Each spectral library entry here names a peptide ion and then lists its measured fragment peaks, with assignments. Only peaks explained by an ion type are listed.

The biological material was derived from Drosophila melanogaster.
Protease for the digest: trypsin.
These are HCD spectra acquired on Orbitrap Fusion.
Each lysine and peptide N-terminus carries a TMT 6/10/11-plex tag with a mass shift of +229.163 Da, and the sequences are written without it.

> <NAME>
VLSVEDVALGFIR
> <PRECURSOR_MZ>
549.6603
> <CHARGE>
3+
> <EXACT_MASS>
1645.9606
1. 120.081 5 "immonium F"
2. 157.134 4 "internal AL-CO"
3. 158.092 2 "y_1-NH3"
4. 171.113 2 "internal VA"
5. 175.119 14 "y_1"
6. 177.102 2 "internal GF-CO"
7. 185.128 2 "internal AL"
8. 187.107 6 "internal SV"
9. 205.097 2 "internal GF"
10. 215.102 2 "internal DV"
11. 227.066 6 "internal ED-H2O"
12. 230.170 7 "intact tag"
13. 242.149 3 "internal ALG"
14. 245.076 8 "internal ED"
15. 271.176 9 "y_2-NH3"
16. 286.139 2 "internal DVA"
17. 288.203 3 "y_2"
18. 301.243 5 "a_1"
19. 318.180 4 "internal LGF"
20. 329.238 11 "b_1"
21. 344.144 4 "internal VED"
22. 389.218 2 "internal ALGF"
23. 418.244 3 "y_3-NH3"
24. 435.270 6 "y_3"
25. 442.322 14 "b_2"
26. 475.265 4 "y_4-NH3"
27. 492.292 61 "y_4"
28. 501.359 2 "a_3"
29. 511.343 15 "b_3-H2O"
30. 529.354 40 "b_3"
31. 588.349 2 "y_5-NH3"
32. 600.427 5 "a_4"
33. 605.376 37 "y_5"
34. 610.412 9 "b_4-H2O"
35. 628.422 30 "b_4"
36. 659.388 2 "y_6-NH3"
37. 676.413 50 "y_6"
38. 757.464 13 "b_5"
39. 775.481 7 "y_7"
40. 854.481 4 "b_6-H2O"
41. 872.492 100 "b_6"
42. 890.508 10 "y_8"
43. 971.559 8 "b_7"
44. 1019.553 3 "y_9"
45. 1042.596 6 "b_8"
ID confidence: 99%

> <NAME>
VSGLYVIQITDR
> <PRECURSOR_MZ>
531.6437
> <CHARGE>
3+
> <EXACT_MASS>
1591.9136
1. 136.075 39 "immonium Y"
2. 158.092 4 "y_1-NH3"
3. 175.118 28 "y_1"
4. 185.164 4 "internal VI-CO"
5. 197.128 4 "internal IT-H2O"
6. 213.159 1 "internal VI"
7. 214.154 3 "internal IQ-CO"
8. 215.138 1 "internal IT"
9. 217.081 2 "internal TD"
10. 230.169 8 "intact tag"
11. 235.143 3 "internal YV-CO"
12. 242.149 10 "internal IQ"
13. 263.138 1 "internal YV"
14. 273.118 5 "y_2-NH3"
15. 290.145 4 "y_2"
16. 301.242 3 "a_1"
17. 307.665 5 "y_5-H2O 2+"
18. 329.237 7 "b_1"
19. 341.217 1 "internal VIQ"
20. 355.232 1 "internal IQI"
21. 374.165 7 "y_3-NH3"
22. 391.192 18 "y_3"
23. 416.269 5 "b_2"
24. 445.295 1 "a_3"
25. 455.280 2 "b_3-H2O"
26. 473.290 26 "b_3"
27. 486.266 1 "y_4-H2O"
28. 487.250 2 "y_4-NH3"
29. 504.276 34 "y_4"
30. 558.379 25 "a_4"
31. 586.374 90 "b_4"
32. 614.323 10 "y_5-H2O"
33. 615.306 17 "y_5-NH3"
34. 632.334 45 "y_5"
35. 721.442 17 "a_5"
36. 745.418 40 "y_6"
37. 749.437 100 "b_5"
38. 820.511 5 "a_6"
39. 844.486 10 "y_7"
40. 848.505 34 "b_6"
41. 961.589 3 "b_7"
42. 1007.548 1 "y_8"
ID confidence: 99%

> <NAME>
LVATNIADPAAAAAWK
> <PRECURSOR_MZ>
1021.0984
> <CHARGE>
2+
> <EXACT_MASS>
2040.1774
1. 159.092 4 "immonium W"
2. 169.097 4 "internal PA"
3. 216.098 3 "internal TN"
4. 230.170 100 "intact tag"
5. 240.134 9 "internal PAA"
6. 284.124 3 "internal ADP"
7. 311.171 7 "internal PAAA"
8. 315.259 32 "a_1"
9. 343.254 75 "b_1"
10. 355.161 4 "internal ADPA"
11. 376.275 50 "y_1"
12. 382.208 8 "internal PAAAA"
13. 414.327 12 "a_2"
14. 442.322 62 "b_2"
15. 453.245 10 "internal PAAAAA"
16. 485.364 6 "a_3"
17. 513.359 45 "b_3"
18. 562.354 51 "y_2"
19. 586.412 5 "a_4"
20. 596.397 4 "b_4-H2O"
21. 614.407 26 "b_4"
22. 633.392 35 "y_3"
23. 700.455 9 "a_5"
24. 704.429 25 "y_4"
25. 710.439 9 "b_5-H2O"
26. 728.450 54 "b_5"
27. 775.466 19 "y_5"
28. 813.539 9 "a_6"
29. 841.534 26 "b_6"
30. 846.503 14 "y_6"
31. 912.571 16 "b_7"
32. 917.540 4 "y_7"
33. 1009.587 3 "b_8-H2O"
34. 1010.573 5 "b_8-NH3"
35. 1014.593 77 "y_8"
36. 1027.598 62 "b_8"
37. 1129.619 9 "y_9"
38. 1195.687 4 "b_10"
39. 1196.689 4 "b_10 M+1"
40. 1200.656 10 "y_10"
41. 1201.659 12 "y_10 M+1"
42. 1266.723 3 "b_11"
43. 1267.729 4 "b_11 M+1"
44. 1313.740 3 "y_11"
45. 1314.743 3 "y_11 M+1"
ID confidence: 99%

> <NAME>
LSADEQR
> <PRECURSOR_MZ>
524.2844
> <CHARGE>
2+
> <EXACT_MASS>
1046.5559
1. 157.108 2 "y_1-H2O"
2. 158.092 11 "y_1-NH3"
3. 175.119 45 "y_1"
4. 230.170 47 "intact tag"
5. 240.098 4 "internal EQ-H2O"
6. 245.077 4 "internal DE"
7. 258.108 2 "internal EQ"
8. 274.103 3 "internal SAD"
9. 285.167 5 "y_2-H2O"
10. 286.151 15 "y_2-NH3"
11. 303.177 86 "y_2"
12. 315.259 17 "a_1"
13. 343.254 23 "b_1"
14. 402.291 2 "a_2"
15. 403.146 2 "internal SADE"
16. 412.276 2 "b_2-H2O"
17. 414.210 5 "y_3-H2O"
18. 415.194 3 "y_3-NH3"
19. 430.287 17 "b_2"
20. 432.220 57 "y_3"
21. 473.329 5 "a_3"
22. 483.313 2 "b_3-H2O"
23. 501.324 17 "b_3"
24. 515.281 5 "parent-H2O 2+"
25. 530.220 3 "y_4-NH3"
26. 547.248 3 "y_4"
27. 598.340 2 "b_4-H2O"
28. 616.351 100 "b_4"
29. 618.285 5 "y_5"
30. 688.289 2 "y_6-NH3"
31. 705.318 24 "y_6"
32. 717.399 15 "a_5"
33. 745.394 41 "b_5"
34. 845.458 4 "a_6"
35. 873.453 6 "b_6"
ID confidence: 99%